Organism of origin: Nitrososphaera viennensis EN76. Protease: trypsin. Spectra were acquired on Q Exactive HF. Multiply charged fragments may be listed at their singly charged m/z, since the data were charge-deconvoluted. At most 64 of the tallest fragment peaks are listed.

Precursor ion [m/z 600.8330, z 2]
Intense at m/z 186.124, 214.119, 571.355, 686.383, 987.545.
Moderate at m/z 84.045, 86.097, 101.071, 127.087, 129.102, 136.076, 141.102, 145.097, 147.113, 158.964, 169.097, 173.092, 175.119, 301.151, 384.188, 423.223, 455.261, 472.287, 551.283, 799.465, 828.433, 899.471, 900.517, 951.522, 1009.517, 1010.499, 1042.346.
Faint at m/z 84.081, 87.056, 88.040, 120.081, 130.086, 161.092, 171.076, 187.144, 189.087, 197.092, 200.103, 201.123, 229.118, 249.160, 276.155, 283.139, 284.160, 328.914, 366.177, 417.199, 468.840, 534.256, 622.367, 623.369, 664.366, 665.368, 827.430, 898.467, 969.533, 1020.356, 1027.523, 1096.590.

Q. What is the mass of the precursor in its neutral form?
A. The calculation (m/z − 1.00728) × 2 returns 1199.651 Da.

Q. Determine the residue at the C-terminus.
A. R, that is, arginine.

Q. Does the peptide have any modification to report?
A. No, none.

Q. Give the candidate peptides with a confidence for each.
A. NVSTIDVPISR - very strong

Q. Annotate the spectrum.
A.
ion	m/z
y1	175.119
y4	472.287
y5	571.355
y6	686.383
y7	799.465
y8	900.517
y9	987.545
b2	214.119
b3	301.151
y4-NH3	455.261
y9-H2O	969.533
b2-NH3	197.092
b3-H2O	283.139
b4-H2O	384.188
b10-NH3	1009.517
a1	87.056
a2	186.124
int(ST-CO)	161.092
int(ST-H2O)	171.076
int(ST)	189.087
int(IS)	201.123
int(ID)	229.118
int(STID)	417.199
immonium L/I	86.097
immonium D	88.040

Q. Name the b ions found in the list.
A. b2 and b3.

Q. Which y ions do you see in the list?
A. y1, y4, y5, y6, y7, y8 and y9.

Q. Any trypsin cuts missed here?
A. None were missed.